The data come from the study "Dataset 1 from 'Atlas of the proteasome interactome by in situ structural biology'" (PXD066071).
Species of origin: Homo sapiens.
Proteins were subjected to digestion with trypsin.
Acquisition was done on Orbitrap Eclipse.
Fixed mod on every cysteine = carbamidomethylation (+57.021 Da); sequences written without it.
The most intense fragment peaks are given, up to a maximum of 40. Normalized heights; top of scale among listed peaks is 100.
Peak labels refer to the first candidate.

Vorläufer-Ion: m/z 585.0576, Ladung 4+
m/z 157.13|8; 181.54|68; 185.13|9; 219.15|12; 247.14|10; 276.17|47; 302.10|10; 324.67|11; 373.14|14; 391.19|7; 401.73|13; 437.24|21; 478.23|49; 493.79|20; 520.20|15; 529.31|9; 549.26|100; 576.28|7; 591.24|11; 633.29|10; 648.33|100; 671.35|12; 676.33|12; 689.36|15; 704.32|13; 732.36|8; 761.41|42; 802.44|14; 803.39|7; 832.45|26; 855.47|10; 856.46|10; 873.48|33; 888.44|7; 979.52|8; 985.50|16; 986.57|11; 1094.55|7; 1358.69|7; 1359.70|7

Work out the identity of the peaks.
y2 +TR (276.17), y3 +D (391.19), y4 +S (478.23), y5 +A (549.26), y6 +V (648.33), y6^2 (324.67), y7 +I (761.41), y8 +A (832.45), y9 +F (979.52), y10 +D (1094.55), y13^2 +AGE (676.33), b2 +VF (247.14), b6 (576.28), b7 +I (689.36), b8 +L (802.44), b9 +A (873.48), b10 +I (986.57), b14 (1358.69), b7-H2O (671.35), b9-H2O (855.47), b9-NH3 (856.46), a2 (219.15), internal LA-CO (157.13), internal LA (185.13), internal GED (302.10), internal AGED (373.14), b14+i (1359.70)

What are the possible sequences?
VFNGGTILAIAGEDFAIVASDTR [firm, 99%]

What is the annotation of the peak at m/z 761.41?
The ion at m/z 761.41 is y7, corresponding to the last 7 residues (IVASDTR), charge 1+.

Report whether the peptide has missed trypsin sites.
No missed cleavages.